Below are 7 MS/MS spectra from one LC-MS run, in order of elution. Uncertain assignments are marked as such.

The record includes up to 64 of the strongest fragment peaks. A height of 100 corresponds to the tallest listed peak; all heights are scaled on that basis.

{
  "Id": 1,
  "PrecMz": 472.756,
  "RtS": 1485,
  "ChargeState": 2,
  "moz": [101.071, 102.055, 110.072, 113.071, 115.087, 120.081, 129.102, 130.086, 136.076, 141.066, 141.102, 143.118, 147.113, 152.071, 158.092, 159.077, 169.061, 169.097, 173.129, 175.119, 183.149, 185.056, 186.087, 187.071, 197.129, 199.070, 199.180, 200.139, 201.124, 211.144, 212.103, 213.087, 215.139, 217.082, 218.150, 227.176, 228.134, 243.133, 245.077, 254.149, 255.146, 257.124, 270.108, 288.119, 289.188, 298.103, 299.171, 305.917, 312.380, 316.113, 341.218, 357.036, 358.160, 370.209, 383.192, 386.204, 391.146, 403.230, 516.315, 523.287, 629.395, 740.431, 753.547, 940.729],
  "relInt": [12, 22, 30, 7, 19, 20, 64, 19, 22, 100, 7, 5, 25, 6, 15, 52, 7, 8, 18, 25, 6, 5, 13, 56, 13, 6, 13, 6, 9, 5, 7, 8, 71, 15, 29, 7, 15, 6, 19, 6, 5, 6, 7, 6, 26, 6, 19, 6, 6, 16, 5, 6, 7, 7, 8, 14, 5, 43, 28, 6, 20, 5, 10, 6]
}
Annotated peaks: nothing assigned
What it could be: unidentified

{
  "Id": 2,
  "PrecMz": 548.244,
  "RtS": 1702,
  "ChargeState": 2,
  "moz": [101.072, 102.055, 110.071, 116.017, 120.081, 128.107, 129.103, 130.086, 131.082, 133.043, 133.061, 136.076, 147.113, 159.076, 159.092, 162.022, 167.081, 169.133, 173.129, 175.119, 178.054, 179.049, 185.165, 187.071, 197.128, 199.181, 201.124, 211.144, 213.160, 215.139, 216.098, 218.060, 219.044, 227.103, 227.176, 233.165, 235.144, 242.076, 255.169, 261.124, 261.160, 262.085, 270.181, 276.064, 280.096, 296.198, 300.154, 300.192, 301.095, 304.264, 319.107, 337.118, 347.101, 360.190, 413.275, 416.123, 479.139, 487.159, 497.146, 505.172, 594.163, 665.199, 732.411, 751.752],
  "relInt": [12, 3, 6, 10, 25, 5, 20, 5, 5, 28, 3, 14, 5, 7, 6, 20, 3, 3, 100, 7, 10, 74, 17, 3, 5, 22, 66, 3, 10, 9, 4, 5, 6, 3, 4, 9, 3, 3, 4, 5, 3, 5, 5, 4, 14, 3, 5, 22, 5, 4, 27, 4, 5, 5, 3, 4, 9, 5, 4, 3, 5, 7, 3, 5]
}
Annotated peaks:
| m/z | ion |
|---|---|
| 179.049 | y1 |
| 280.096 | y2 |
| 337.118 | y3 |
| 497.146 | y4 |
| 201.124 | b2 |
| 300.192 | b3 |
| 413.275 | b4 |
| 262.085 | y2-H2O |
| 319.107 | y3-H2O |
| 479.139 | y4-H2O |
| 594.163 | y5-H2O |
| 665.199 | y6-H2O |
| 173.129 | a2 |
| 131.082 | GT-CO internal |
| 159.076 | GT internal |
| 185.165 | VI-CO internal |
| 187.071 | AD internal |
| 213.160 | VI internal |
| 218.060 | C(+57.02)G internal |
| 276.064 | DC(+57.02) internal |
| 300.154 | IAD internal |
| 347.101 | ADC(+57.02) internal |
| 133.043 | immonium C(cam) |
What it could be: {"TVVIADC(+57.02)GTC(+57.02)": "very strong, 98%"}
Mods: carbamidomethylation on C7 and carbamidomethylation on C10 | Calculated mass: 1094.4736 Da | Share of listed intensity explained: 60% | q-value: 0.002

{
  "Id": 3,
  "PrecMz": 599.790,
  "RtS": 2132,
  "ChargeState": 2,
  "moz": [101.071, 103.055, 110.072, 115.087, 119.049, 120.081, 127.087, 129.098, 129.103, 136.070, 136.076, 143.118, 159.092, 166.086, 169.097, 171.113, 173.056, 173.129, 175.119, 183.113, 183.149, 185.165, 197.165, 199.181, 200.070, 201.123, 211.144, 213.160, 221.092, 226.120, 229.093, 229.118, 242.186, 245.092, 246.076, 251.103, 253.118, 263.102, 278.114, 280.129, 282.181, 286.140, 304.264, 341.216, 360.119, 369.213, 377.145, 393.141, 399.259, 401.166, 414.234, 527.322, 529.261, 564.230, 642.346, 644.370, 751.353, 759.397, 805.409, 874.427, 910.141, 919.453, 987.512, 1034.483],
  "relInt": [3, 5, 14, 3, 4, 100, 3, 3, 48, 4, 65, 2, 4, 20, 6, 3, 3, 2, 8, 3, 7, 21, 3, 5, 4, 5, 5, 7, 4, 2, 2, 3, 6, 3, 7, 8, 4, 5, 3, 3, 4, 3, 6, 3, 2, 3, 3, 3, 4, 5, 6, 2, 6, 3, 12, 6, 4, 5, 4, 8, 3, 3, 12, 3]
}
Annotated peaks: nothing assigned
What it could be: no reliable match

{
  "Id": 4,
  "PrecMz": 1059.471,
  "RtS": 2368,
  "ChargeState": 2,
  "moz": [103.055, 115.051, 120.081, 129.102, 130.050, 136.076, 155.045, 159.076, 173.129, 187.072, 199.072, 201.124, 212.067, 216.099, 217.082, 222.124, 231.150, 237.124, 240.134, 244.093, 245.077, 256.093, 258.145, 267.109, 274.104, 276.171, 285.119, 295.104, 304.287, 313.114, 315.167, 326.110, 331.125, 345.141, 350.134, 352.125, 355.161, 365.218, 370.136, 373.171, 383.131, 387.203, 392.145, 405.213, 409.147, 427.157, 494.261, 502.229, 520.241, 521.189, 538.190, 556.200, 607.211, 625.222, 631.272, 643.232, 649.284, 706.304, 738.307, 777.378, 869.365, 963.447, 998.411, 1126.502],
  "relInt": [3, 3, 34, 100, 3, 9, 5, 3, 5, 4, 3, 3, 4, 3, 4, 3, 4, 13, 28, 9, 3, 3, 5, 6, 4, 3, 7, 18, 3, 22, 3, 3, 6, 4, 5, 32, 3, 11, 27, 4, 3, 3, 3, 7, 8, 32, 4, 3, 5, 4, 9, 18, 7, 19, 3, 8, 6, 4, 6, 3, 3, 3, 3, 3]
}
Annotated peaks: nothing assigned
What it could be: unassigned

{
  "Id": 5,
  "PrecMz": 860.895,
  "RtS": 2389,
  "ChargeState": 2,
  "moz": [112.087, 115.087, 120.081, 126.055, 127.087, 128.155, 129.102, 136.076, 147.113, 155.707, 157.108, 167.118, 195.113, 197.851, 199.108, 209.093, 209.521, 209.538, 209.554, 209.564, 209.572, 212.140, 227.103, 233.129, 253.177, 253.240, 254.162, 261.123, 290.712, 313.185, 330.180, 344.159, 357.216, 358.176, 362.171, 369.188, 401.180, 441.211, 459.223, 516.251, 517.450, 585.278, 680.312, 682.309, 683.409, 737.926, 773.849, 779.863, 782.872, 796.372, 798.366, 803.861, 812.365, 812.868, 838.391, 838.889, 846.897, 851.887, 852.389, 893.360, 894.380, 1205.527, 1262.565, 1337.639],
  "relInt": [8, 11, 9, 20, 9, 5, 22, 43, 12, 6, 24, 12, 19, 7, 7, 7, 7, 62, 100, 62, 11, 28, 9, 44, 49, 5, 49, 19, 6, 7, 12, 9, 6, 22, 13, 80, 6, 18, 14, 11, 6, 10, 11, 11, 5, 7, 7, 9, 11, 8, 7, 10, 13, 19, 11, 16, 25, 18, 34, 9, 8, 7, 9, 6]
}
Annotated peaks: nothing assigned
What it could be: unidentified

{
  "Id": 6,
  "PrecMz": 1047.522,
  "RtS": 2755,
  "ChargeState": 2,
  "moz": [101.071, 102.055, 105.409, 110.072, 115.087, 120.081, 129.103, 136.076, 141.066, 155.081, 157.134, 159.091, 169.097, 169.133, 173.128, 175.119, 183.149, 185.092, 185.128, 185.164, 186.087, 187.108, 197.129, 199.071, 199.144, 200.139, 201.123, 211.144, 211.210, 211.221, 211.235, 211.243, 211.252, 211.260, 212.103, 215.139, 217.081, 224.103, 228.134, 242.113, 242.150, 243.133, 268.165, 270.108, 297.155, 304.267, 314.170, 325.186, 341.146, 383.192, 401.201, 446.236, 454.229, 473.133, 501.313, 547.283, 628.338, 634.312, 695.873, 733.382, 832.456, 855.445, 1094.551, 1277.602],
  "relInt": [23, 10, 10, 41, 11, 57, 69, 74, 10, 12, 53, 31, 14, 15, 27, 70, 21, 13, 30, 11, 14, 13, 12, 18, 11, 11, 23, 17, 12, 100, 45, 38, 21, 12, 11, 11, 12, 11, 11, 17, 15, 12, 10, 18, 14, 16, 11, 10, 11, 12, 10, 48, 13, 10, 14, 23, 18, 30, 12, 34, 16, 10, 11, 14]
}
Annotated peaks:
| m/z | ion |
|---|---|
| 175.119 | y1 |
| 446.236 | y4 |
| 547.283 | y5 |
| 634.312 | y6 |
| 733.382 | y7 |
| 832.456 | y8 |
| 1094.551 | y10 |
| 185.128 | b2 |
| 314.170 | b3 |
| 401.201 | b4 |
| 383.192 | b4-H2O |
| 454.229 | b5-H2O |
| 157.134 | a2 |
| 224.103 | SPG-H2O internal |
| 242.113 | SPG internal |
| 102.055 | immonium E |
| 120.081 | immonium F |
What it could be: {"AIESASPGSSLFDVVSTPSSR": "very strong, 99%"}
Mods: none | Calculated mass: 2093.0277 Da | Share of listed intensity explained: 32% | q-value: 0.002

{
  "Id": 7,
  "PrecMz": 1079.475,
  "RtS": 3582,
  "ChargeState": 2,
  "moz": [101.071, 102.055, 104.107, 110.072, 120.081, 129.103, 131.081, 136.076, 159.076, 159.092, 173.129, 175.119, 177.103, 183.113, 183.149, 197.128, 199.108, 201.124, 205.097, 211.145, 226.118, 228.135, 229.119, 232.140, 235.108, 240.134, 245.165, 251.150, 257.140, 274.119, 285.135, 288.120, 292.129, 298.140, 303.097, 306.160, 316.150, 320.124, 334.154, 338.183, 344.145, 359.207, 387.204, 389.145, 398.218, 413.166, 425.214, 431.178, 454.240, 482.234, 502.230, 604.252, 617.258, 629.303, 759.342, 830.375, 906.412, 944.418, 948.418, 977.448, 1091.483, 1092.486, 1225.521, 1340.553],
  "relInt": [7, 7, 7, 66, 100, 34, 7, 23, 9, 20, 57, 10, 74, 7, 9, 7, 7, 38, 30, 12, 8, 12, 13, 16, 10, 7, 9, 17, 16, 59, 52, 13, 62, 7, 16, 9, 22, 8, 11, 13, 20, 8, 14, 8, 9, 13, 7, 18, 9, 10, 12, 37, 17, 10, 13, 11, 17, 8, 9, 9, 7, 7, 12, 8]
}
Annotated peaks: nothing assigned
What it could be: no reliable match

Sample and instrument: Species of origin: Macrostomum lignano. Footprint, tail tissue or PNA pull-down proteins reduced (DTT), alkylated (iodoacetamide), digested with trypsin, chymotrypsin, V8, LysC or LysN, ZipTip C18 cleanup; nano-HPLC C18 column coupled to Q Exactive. Sample details: strain: DV1. The peptides come from proteins digested with trypsin. Data were collected with HCD fragmentation on Q Exactive.